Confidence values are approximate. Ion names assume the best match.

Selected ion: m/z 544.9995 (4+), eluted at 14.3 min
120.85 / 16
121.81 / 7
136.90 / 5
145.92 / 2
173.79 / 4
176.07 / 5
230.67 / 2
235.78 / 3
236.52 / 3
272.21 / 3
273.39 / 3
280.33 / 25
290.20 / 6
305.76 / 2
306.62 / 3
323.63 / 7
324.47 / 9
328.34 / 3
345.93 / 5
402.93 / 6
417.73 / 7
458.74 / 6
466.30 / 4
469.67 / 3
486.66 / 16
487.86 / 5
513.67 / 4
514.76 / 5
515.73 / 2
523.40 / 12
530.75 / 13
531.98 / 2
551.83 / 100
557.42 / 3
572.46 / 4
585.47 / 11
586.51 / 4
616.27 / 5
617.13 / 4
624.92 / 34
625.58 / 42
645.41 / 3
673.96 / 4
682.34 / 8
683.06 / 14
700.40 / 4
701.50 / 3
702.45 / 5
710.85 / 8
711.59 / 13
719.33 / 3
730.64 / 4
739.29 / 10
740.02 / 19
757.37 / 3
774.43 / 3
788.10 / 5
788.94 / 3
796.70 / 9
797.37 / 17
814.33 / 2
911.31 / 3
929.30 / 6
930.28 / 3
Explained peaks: 530.75 is y4, 486.66 is b4, 585.47 is b5 +V, 796.70 is b8-H2O, 586.51 is b5 isotope
Potential peptides:
#1 ANHYVN(deam)GGDFGNREDQINR, uncertain
#2 ANHYVNGGDFGN(deam)REDQINR, outside chance
#3 ANHYVNGGDFGNREDQIN(deam)R, outside chance
#4 AN(deam)HYVNGGDFGNREDQINR, outside chance
From protein: Large ribosomal subunit protein uL30 (RpL7, P32100); Protein positions: 228-246; Neutral mass: 2175.969 Da

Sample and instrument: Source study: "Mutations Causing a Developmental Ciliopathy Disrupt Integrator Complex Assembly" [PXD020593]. Species in the dataset: Drosophila melanogaster and Homo sapiens. Experimental condition: strain: S2. Digestion protease: trypsin. Instrument: Orbitrap Fusion. Fragment tolerance: 0.5 m/z.